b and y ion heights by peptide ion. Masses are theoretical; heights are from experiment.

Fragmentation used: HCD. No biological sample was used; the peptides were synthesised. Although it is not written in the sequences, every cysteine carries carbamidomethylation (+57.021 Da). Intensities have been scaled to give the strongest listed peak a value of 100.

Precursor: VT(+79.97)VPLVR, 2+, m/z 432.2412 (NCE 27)
175.119 5 y1
242.666 28 y4(2+)
274.187 2 y2
281.090 6 b2
382.707 3 y6(2+)
387.271 3 y3
484.324 100 y4
583.393 21 y5
764.407 1 y6

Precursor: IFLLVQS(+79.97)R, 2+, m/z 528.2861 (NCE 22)
175.119 3 y1
261.160 97 b2
342.117 5 y2
374.244 53 b3
398.210 22 y6(2+)
470.176 14 y3
471.744 14 y7(2+)
487.328 17 b4
569.244 52 y4
586.396 9 b5
682.328 62 y5
714.455 1 b6
795.412 100 y6
942.481 15 y7

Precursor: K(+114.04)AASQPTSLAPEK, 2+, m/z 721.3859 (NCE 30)
147.113 13 y1
276.155 6 y2
314.182 34 b2
373.208 100 y3
385.219 44 b3
444.245 38 y4
472.251 12 b4
529.280 1 y10(2+)
557.329 6 y5
600.310 35 b5
644.361 8 y6
697.363 2 b6
745.409 3 y7
798.410 2 b7
842.462 90 y8
885.442 2 b8
970.520 10 y9
998.527 7 b9
1057.552 39 y10
1069.564 25 b10
1128.589 62 y11
1199.627 17 y12
1295.659 1 b12

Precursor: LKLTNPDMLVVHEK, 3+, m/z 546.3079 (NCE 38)
147.113 11 y1
207.111 3 y3(2+)
242.186 21 b2
256.645 2 y4(2+)
276.155 22 y2
285.684 1 b5(2+)
306.179 3 y5(2+)
334.211 2 b6(2+)
355.270 11 b3
362.721 2 y6(2+)
391.724 5 b7(2+)
413.214 100 y3
428.241 2 y7(2+)
456.318 8 b4
512.283 67 y4
534.281 17 y9(2+)
570.361 29 b5
591.303 2 y10(2+)
611.351 71 y5
698.369 3 y12(2+)
724.435 41 y6
762.416 1 y13(2+)
782.441 32 b7
855.476 28 y7
913.481 13 b8
970.503 14 y8
1026.565 4 b9
1067.555 20 y9
1181.598 2 y10
1282.646 1 y11

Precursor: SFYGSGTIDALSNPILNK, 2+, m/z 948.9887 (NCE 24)
147.113 14 y1
235.108 42 b2
261.156 58 y2
374.240 41 y3
398.171 19 b3
455.193 14 b4
542.225 12 b5
584.377 95 y5
599.246 7 b6
698.420 39 y6
700.294 14 b7
750.407 15 y15(2+)
785.452 90 y7
813.378 7 b8
831.938 59 y16(2+)
898.536 42 y8
928.405 8 b9
969.573 41 y9
999.442 10 b10
1084.600 100 y10
1112.526 17 b11
1197.684 51 y11
1298.731 25 y12
1355.753 53 y13
1442.785 24 y14
1499.806 36 y15
1662.870 8 y16